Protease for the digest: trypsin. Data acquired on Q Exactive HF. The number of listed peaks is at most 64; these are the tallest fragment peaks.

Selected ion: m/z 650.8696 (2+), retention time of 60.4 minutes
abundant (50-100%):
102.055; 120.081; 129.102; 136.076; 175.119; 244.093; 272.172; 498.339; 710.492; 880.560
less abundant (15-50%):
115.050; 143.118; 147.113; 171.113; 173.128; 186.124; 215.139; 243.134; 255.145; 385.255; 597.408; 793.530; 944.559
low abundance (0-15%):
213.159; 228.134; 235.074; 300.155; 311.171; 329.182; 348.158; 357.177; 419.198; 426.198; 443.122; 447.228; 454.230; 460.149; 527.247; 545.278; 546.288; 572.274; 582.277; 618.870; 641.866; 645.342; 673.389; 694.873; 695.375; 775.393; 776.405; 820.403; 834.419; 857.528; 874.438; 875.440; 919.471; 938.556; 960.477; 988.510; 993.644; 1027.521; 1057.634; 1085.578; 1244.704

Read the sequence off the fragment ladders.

The neutral mass of the precursor (m/z 650.8696, 2+) is 1299.725 Da.

y series, C-terminal end first, starting from the mass of water plus a proton (19.018):
y1 175.119: +156.101 = R
y2 272.172: +97.053 = P
y3 385.255: +113.083 = L/I
y4 498.339: +113.084 = L/I
y5 597.408: +99.069 = V
y6 710.492: +113.084 = L/I
y7 857.528: +147.036 = M(+15.99)
y8 944.559: +87.031 = S
y9 1057.634: +113.075 = L/I
Final y -> MH+: 243.10 = maybe D + Q, or E + N, or G + W; order not shown

Stepping through the b ions from the N-terminus, beginning from a proton (1.007):
b? 115.050: +114.043 = tentatively N, or G + G
b? 244.093: +129.043 = E
b? 357.177: +113.084 = L/I

These steps get as far as {114.043}ELSM[+15.9949]LVLLPR, leaving the gaps open. L = Leu or Ile.

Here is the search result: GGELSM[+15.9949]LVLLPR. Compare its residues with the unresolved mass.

- GG: calculated 114.043, observed 114.043
Total: 1299.722 Da calculated, 1299.725 Da from the precursor.

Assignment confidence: 0.99
Assignments: 244.093 b3; 272.172 y2; 498.339 y4; 102.055 Imm-E; 880.560 y8-CH4SO; 175.119 y1; 710.492 y6; 115.050 b2; 385.255 y3; 597.408 y5; 944.559 y8; 793.530 y7-CH4SO; 243.134 int(EL); 215.139 int(EL-CO); 255.145 y2-NH3; 213.159 int(LV); 857.528 y7; 348.158 int(LSM[+15.9949]); 235.074 int(SM[+15.9949]); 300.155 int(GEL); 357.177 b4; 329.182 a4; 1057.634 y9; 426.198 b5-H2O; 527.247 b6-CH4SO; 447.228 int(SM[+15.9949]LV); 993.644 y9-CH4SO; 618.870 p-CH4SO^2+; 641.866 p-H2O^2+